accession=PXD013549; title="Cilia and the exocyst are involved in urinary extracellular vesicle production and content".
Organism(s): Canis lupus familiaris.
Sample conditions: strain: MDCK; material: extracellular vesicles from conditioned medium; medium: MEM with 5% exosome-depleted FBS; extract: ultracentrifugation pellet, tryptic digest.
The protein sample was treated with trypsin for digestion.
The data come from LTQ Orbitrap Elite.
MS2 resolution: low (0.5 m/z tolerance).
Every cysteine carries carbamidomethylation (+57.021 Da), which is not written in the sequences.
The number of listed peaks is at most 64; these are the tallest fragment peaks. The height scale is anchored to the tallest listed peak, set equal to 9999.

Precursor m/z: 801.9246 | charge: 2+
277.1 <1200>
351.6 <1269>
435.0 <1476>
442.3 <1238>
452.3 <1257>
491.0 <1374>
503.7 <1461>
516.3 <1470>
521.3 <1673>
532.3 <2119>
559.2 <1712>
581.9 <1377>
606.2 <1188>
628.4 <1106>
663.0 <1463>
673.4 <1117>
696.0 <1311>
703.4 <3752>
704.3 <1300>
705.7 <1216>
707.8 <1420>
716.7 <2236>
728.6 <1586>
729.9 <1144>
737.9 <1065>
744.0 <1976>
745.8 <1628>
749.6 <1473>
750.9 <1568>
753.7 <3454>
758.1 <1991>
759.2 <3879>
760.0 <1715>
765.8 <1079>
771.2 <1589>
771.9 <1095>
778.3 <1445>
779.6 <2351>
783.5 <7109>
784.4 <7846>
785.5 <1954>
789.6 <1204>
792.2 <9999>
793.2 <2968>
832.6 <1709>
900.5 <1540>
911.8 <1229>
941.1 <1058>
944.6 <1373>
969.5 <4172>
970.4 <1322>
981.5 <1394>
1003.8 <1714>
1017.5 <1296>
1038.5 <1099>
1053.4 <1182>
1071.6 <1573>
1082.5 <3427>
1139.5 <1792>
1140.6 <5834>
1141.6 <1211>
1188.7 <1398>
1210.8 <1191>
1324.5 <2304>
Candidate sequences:
1. PPVVQLHEGNPYPR (firm, 99%)
Elemental formula: C73H111N21O20 | Calculated mass: 1601.8314 Da | Precursor error: +2.0 ppm | Cleavages seen: 5 of 13 | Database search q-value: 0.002 | Neutral mass: 1601.835 Da | Specificity: one end was not made by the enzyme | Order not shown by the fragments: P2-Q5, H7-E8, G9-N10, P11-R14
Ions assigned: 532.3 (y(4)), 703.4 (y(6)), 969.5 (y(8)), 1082.5 (y(9)), 753.7 (y(13)^2+), 521.3 (b(5)), 900.5 (b(8)), 1071.6 (b(10)), 628.4 (y(5)-H2O), 1140.6 (a(11)), 704.3 (y(6) isotope), 970.4 (y(8) isotope)